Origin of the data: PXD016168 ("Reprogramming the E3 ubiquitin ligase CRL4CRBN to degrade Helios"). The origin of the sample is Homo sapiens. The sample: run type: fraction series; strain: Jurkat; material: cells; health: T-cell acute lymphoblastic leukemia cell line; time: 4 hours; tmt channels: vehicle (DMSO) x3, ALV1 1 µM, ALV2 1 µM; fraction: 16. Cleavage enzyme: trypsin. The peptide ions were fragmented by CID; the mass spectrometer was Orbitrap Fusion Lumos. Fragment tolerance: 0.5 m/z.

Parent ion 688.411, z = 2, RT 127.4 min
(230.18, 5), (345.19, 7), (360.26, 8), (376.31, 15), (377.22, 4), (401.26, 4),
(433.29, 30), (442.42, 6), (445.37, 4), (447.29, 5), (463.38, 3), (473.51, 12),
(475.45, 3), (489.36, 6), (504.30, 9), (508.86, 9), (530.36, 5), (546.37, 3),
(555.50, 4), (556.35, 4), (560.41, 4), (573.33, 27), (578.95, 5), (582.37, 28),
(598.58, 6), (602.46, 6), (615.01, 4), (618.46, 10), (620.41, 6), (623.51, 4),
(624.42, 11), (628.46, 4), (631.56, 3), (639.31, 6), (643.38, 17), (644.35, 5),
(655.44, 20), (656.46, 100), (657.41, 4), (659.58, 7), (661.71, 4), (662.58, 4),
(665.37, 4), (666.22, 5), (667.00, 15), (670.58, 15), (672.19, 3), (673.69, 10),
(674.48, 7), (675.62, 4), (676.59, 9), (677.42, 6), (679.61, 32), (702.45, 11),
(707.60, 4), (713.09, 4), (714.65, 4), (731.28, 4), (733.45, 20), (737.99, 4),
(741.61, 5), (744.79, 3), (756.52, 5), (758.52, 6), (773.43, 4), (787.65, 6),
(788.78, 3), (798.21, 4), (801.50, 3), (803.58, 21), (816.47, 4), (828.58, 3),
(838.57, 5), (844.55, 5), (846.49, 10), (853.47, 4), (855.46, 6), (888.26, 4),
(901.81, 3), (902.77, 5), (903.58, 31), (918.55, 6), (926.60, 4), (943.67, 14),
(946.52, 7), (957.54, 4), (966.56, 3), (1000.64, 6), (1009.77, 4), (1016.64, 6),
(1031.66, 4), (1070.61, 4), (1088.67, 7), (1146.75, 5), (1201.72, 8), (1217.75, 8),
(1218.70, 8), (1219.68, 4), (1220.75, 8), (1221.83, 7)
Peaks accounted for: y1 (376.31); y2 (433.29); y3 (504.30); y4 (618.46); y5 (733.45); y6 (846.49); y7 (903.58); y8 (1016.64); y8^2 (508.86); y9^2 (582.37); b3 (360.26); b4 (473.51); b5 (530.36); b6 (643.38); b7 (758.52); b9 (943.67); b10 (1000.64); y6-H2O (828.58); y9-H2O^2 (573.33); b8-NH3 (855.46); b9-NH3 (926.60); a4 (445.37); a8 (844.55); precursor-H2O^2 (679.61); y1 M+1 (377.22); b6 M+1 (644.35)
Top hit: LVFLGLDNAGK(+229.16) (confident, 99%)
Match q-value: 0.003
Measured neutral mass: 1374.807 Da
Order taken from the database: L1-V2